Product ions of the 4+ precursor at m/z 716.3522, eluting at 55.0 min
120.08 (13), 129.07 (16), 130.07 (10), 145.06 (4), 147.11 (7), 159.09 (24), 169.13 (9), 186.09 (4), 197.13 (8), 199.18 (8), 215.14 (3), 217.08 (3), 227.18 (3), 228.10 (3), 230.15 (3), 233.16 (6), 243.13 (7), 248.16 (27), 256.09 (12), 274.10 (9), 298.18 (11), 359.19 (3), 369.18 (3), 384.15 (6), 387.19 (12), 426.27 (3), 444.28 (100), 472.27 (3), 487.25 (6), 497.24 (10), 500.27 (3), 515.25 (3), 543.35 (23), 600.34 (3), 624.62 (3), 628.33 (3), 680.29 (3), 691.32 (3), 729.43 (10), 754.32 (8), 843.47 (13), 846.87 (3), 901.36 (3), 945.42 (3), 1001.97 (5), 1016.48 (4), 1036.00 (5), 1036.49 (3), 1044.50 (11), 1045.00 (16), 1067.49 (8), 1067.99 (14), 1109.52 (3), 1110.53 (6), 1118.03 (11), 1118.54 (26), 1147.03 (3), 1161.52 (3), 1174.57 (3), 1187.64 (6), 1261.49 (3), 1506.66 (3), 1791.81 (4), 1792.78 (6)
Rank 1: GAGSELIFGGYDHSHFSGSLNWVPVTK [fairly high, 90%]
Modified residues: none
Formula: C131H188N34O39
From protein: Cathepsin E (CTSE, P14091)
Order taken from the database: G1-A2, S4-L6, G9-F16, S17-L20, P24-V25
Marked peaks:
| m/z | ion |
|---|---|
| 147.11 | y1 +K |
| 248.16 | y2 +T |
| 444.28 | y4 +PV |
| 543.35 | y5 +V |
| 729.43 | y6 +W |
| 843.47 | y7 +N |
| 1187.64 | y11 |
| 1044.50 | y19++ |
| 1118.03 | y20++ +F |
| 1174.57 | y21++ +I |
| 129.07 | b2 +GA |
| 186.09 | b3 +G |
| 515.25 | b6 +SEL |
| 628.33 | b7 +I |
| 1067.49 | b21++ |
| 230.15 | y2-H2O |
| 426.27 | y4-H2O |
| 1109.52 | y20-NH3++ |
| 384.15 | b5-H2O |
| 497.24 | b6-H2O |
| 487.25 | a6 |
| 600.34 | a7 |
| 145.06 | int GS |
| 169.13 | int VP-CO |
| 197.13 | int VP |
| 199.18 | int LI-CO |
| 215.14 | int EL-CO |
| 217.08 | int SE |
| 227.18 | int LI |
| 243.13 | int EL |
| 256.09 | int GSE-H2O |
| 274.10 | int GSE |
| 298.18 | int PVT |
| 387.19 | int GSEL |
| 120.08 | imm. F |
| 159.09 | imm. W |
| 1045.00 | y19++ iso1 |
| 1067.99 | b21++ iso1 |
| 1118.54 | y20++ iso1 |

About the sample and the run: Taxonomy: Homo sapiens. MS2 fragmentation method: HCD.